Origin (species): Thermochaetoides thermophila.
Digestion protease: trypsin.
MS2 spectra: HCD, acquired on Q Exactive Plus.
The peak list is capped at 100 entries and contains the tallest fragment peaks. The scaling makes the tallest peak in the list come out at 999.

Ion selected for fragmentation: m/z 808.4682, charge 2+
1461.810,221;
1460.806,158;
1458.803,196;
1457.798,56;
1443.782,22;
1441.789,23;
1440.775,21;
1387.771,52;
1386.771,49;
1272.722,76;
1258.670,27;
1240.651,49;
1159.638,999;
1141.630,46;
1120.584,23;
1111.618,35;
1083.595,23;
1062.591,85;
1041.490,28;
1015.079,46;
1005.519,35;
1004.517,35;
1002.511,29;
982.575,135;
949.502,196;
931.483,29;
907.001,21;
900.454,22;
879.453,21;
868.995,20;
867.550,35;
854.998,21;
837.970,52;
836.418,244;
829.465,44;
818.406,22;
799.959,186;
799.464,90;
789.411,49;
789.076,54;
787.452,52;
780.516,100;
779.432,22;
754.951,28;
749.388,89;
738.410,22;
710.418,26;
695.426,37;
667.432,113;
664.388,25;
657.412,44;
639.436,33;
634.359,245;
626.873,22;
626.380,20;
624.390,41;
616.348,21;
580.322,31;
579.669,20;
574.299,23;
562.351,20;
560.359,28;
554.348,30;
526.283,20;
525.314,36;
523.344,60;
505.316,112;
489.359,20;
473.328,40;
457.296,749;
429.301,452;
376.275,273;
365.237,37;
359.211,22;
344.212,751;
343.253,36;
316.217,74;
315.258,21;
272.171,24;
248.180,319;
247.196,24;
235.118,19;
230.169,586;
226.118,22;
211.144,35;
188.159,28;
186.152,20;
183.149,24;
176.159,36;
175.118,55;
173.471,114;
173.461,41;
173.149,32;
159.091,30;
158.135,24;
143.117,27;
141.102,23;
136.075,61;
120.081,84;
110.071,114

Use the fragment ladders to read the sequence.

Neutral precursor mass: 1614.922 Da, from m/z 808.4682 at charge 2+.

Reading from the C-terminal end, the y series starts at water plus a proton (19.018):
y1 376.275: +357.257 = K(+229.16)
y2 505.316: +129.041 = E
y3 634.359: +129.043 = E
y4 749.388: +115.029 = D
y5 836.418: +87.030 = S
y6 949.502: +113.084 = L/I
y7 1062.591: +113.089 = L/I
y8 1159.638: +97.047 = P
y9 1272.722: +113.084 = L/I
MH+ - last y ion: 343.21 = N with the terminal +229.16

In the b series, reading runs from the N-terminus and begins at a proton (1.007):
b1 344.212: +343.205 = N with the terminal +229.16
b2 457.296: +113.084 = L/I
b3 554.348: +97.052 = P
b4 667.432: +113.084 = L/I
b5 780.516: +113.084 = L/I
b6 867.550: +87.034 = S
b7 982.575: +115.025 = D
b8 1111.618: +129.043 = E
b9 1240.651: +129.033 = E
From: last b ion; to: whole peptide (MH+ - H2O); difference: 357.27 = K(+229.16)

The peptide (tmt)-NIPLLSDEEK(tmt) is the match, with a theoretical mass of 1614.923 Da. These steps cannot tell L from I.

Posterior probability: 0.99
Fragment matches: 183.149 int IP-CO; 211.144 int IP; 230.169 intact tag; 316.217 a1; 344.212 b1; 376.275 y1; 429.301 a2; 457.296 b2; 505.316 y2; 526.283 int PLLSD; 554.348 b3; 580.322 y8++; 616.348 y3-H2O; 634.359 y3; 639.436 a4; 667.432 b4; 749.388 y4; 780.516 b5; 799.464 precursor-H2O++; 799.959 precursor-NH3++; 818.406 y5-H2O; 836.418 y5; 867.550 b6; 931.483 y6-H2O; 949.502 y6; 982.575 b7; 1062.591 y7; 1111.618 b8; 1141.630 y8-H2O; 1159.638 y8; 1240.651 b9; 1272.722 y9